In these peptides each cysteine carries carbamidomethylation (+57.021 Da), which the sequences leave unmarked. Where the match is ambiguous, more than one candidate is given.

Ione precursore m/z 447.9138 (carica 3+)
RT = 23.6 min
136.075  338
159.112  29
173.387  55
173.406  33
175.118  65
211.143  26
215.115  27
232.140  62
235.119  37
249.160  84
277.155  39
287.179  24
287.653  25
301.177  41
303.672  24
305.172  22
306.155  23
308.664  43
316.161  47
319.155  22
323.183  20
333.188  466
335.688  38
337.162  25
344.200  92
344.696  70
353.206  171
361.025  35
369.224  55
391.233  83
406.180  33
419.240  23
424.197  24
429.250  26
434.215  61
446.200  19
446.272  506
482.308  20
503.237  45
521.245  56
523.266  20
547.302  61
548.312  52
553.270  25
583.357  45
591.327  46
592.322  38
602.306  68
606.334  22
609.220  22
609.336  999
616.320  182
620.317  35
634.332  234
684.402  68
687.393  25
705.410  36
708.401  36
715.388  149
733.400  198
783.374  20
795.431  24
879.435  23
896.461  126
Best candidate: LPHAQSVYLTGR (0.99)
Theoretical neutral mass: 1340.7201 Da | Mass error: -0.4 ppm | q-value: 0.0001 | Taxon: Ferrimicrobium acidiphilum
Interpreted peaks:
  136.075 immonium Y
  175.118 y1
  211.143 b2
  215.115 y2-NH3
  232.140 y2
  235.119 internal PH
  249.160 internal YL-CO
  277.155 internal YL
  305.172 y5++
  306.155 internal PHA
  308.664 b6-H2O++
  316.161 y3-NH3
  333.188 y3
  337.162 internal HAQ
  419.240 b4
  424.197 internal HAQS
  429.250 y4-NH3
  434.215 internal PHAQ
  446.272 y4
  521.245 internal PHAQS
  547.302 b5
  591.327 y5-H2O
  606.334 a6
  609.336 y5
  616.320 b6-H2O
  620.317 internal PHAQSV
  634.332 b6
  708.401 y6
  715.388 b7-H2O
  733.400 b7
  795.431 y7
  879.435 b8-NH3
  896.461 b8

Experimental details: The sample was taken from Ferrimicrobium acidiphilum DSM 19497. Sample details: run type: fraction series; strain: DSM 19497; material: cells; fraction: basic reverse phase fraction 10. The peptides come from proteins digested with trypsin. Acquisition details: instrument Orbitrap Fusion, fragmentation HCD.